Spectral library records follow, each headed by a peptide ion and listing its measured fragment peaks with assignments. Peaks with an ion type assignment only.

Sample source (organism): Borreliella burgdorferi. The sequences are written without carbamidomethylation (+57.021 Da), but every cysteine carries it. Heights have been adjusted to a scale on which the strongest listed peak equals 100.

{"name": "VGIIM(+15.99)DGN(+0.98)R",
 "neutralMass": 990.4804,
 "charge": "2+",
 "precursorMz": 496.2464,
 "peakList": {"835.395": [61, "y7"],"818.373": [6, "y7-NH3"],"817.386": [3, "b8"],"800.360": [3, "b8-NH3"],"799.374": [2, "b8-H2O"],"722.312": [78, "y6"],"705.292": [10, "y6-NH3"],"704.301": [24, "y6-H2O"],"462.199": [14, "y4"],"270.182": [7, "b3"],"227.176": [10, "int. II"],"199.181": [29, "int. II-CO"],"175.119": [2, "y1"],"157.097": [57, "b2"],"129.102": [96, "a2"],"86.097": [100, "immonium L/I"]}}
Conf.: 0.95

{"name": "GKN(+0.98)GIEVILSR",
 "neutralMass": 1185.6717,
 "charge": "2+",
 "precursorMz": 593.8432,
 "peakList": {"1001.565": [100, "y9"],"984.547": [9, "y9-NH3"],"983.552": [8, "y9-H2O"],"886.537": [33, "y8"],"829.516": [10, "y7"],"716.431": [26, "y6"],"600.300": [10, "b6"],"587.389": [17, "y5"],"488.320": [8, "y4"],"283.143": [8, "b3-H2O"],"186.124": [27, "b2"],"175.119": [16, "y1"],"169.097": [7, "b2-NH3"],"102.055": [9, "immonium E"],"86.096": [51, "immonium L/I"]}}
Conf.: 0.99

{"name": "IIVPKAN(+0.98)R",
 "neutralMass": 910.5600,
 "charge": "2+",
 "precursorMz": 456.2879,
 "peakList": {"798.485": [9, "y7"],"685.401": [54, "y6"],"668.375": [3, "y6-NH3"],"586.332": [100, "y5"],"569.306": [7, "y5-NH3"],"489.279": [8, "y4"],"343.203": [2, "y6++"],"326.245": [2, "b3"],"293.670": [22, "y5++"],"227.176": [48, "b2"],"199.181": [56, "a2"],"197.129": [4, "int. VP"],"175.119": [4, "y1"],"169.134": [2, "int. VP-CO"],"86.097": [60, "immonium L/I"],"84.081": [13, "immonium K-NH3"]}}
Conf.: 0.99

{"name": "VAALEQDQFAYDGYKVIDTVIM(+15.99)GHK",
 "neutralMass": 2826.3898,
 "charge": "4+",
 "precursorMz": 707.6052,
 "peakList": {"1128.607": [10, "y10"],"1064.607": [7, "y10-CH4SO"],"1029.548": [14, "y9"],"965.541": [8, "y9-CH4SO"],"916.457": [13, "y8"],"913.461": [9, "y16++"],"877.945": [8, "y15++"],"855.422": [5, "b8"],"852.458": [7, "y8-CH4SO"],"801.432": [7, "y7"],"796.413": [7, "y14++"],"601.312": [8, "y5"],"242.150": [15, "b3"],"171.113": [21, "b2"],"147.113": [11, "y1"],"143.118": [14, "a2"],"136.076": [20, "immonium Y"],"130.086": [5, "y1-NH3"],"129.102": [100, "y1-H2O"],"120.081": [27, "immonium F"]}}
Conf.: 0.99